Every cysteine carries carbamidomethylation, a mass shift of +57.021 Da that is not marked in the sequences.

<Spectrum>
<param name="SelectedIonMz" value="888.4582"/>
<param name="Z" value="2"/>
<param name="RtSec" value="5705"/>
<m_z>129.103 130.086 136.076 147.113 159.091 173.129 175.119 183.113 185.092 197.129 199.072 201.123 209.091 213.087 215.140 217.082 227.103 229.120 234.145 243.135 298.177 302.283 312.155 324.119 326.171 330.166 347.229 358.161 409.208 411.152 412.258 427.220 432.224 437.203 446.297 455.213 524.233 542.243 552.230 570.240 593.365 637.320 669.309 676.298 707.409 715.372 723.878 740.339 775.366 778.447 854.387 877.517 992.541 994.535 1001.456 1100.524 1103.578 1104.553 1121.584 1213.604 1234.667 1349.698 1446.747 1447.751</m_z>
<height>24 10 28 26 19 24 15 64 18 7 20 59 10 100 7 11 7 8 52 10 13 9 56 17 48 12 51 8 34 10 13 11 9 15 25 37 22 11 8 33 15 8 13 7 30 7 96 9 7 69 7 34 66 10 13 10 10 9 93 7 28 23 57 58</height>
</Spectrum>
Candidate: LSEPDIEDVANFVLSK, high
PTMs: none; Molecular formula: C79H126N18O28; Calculated monoisotopic mass: 1774.8989 Da; Cleavages seen: 14 of 15; Protein: Cytochrome c6 (petJ, D1J772); Taxon: Ectocarpus siliculosus; Precursor neutral mass: 1774.902 Da; Residues whose order the peaks leave open: L1-S2
Marked peaks: 147.113 -> y1, 234.145 -> y2, 347.229 -> y3, 446.297 -> y4, 593.365 -> y5, 707.409 -> y6, 778.447 -> y7, 877.517 -> y8, 992.541 -> y9, 1121.584 -> y10, 1234.667 -> y11, 1349.698 -> y12, 1446.747 -> y13, 723.878 -> y13++, 201.123 -> b2, 330.166 -> b3, 427.220 -> b4, 542.243 -> b5, 129.103 -> y1-H2O, 130.086 -> y1-NH3, 1103.578 -> y10-H2O, 1104.553 -> y10-NH3, 715.372 -> y13-NH3++, 183.113 -> b2-H2O, 312.155 -> b3-H2O, 409.208 -> b4-H2O, 524.233 -> b5-H2O, 637.320 -> b6-H2O, 173.129 -> a2, 185.092 -> internal PD-CO, 199.072 -> internal SE-H2O, 209.091 -> internal EP-H2O, 213.087 -> internal PD, 215.140 -> internal IE-CO, 217.082 -> internal SE, 227.103 -> internal EP, 229.120 -> internal DI, 243.135 -> internal IE, 326.171 -> internal PDI, 358.161 -> internal DIE, 432.224 -> internal VANF, 455.213 -> internal EPDI, 570.240 -> internal PDIED, 669.309 -> internal PDIEDV, 1447.751 -> y13 isotope

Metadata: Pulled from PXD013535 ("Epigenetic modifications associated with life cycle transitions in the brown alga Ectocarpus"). Sample origin: Ectocarpus siliculosus. Digestion: trypsin. MS instrument: Q Exactive HF-X | fragmentation: HCD.